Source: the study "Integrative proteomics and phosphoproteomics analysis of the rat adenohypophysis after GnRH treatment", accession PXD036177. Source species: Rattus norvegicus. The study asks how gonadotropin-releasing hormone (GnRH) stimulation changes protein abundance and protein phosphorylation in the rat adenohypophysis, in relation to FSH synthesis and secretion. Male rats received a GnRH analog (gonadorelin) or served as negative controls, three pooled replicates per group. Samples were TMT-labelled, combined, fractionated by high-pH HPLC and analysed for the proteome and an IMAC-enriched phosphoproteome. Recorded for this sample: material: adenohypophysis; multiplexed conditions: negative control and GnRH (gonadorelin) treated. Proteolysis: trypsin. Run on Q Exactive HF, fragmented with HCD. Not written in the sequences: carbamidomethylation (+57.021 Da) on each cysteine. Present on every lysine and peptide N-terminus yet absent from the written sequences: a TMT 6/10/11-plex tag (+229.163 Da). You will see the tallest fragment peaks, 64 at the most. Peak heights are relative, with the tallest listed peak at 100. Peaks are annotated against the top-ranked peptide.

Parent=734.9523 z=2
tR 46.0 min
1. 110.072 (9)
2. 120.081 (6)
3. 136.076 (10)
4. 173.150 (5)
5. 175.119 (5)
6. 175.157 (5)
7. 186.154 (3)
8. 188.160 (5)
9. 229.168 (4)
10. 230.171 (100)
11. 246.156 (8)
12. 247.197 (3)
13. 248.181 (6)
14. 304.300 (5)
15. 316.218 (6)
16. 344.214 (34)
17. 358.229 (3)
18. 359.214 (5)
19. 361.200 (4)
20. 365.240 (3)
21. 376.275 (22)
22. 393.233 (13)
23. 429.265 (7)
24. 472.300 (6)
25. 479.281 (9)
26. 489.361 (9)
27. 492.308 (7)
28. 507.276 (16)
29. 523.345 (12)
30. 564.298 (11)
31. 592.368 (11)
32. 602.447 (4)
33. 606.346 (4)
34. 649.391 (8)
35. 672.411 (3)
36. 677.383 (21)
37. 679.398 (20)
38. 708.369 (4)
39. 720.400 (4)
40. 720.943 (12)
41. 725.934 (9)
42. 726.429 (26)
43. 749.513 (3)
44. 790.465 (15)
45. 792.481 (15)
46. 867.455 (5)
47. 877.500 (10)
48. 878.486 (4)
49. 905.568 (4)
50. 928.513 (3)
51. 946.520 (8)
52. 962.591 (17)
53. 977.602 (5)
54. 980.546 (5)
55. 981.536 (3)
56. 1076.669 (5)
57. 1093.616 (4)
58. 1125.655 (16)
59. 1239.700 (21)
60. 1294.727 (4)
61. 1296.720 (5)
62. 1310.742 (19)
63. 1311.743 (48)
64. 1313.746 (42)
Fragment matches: 376.28: y1, 489.36: y2, 602.45: y3, 749.51: y4, 977.60: y6, 1076.67: y7, 393.23: b1, 492.31: b2, 606.35: b3, 720.40: b4, 867.46: b5, 980.55: b6, 1093.62: b7, 365.24: a1, 725.93: prec-H2O²⁺, 726.43: prec-NH3²⁺, 120.08: Imm-F, 136.08: Imm-Y, 230.17: tag ion
Suggested sequence: YVNNFILK (0.99)
Molecular formula: C65[13C]8H115N13[15N]2O16
Calculated monoisotopic mass: 1467.8855 Da
Mass error: +3.1 ppm
Backbone bonds with an ion: 7 of 7
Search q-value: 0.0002
Source protein: Kelch-like 9 (Drosophila) (Klhl9, B5DEL5)
Position in protein: 172-179
Organism: Rattus norvegicus
Observed mass: 1467.890 Da
Residues the ladder does not order: none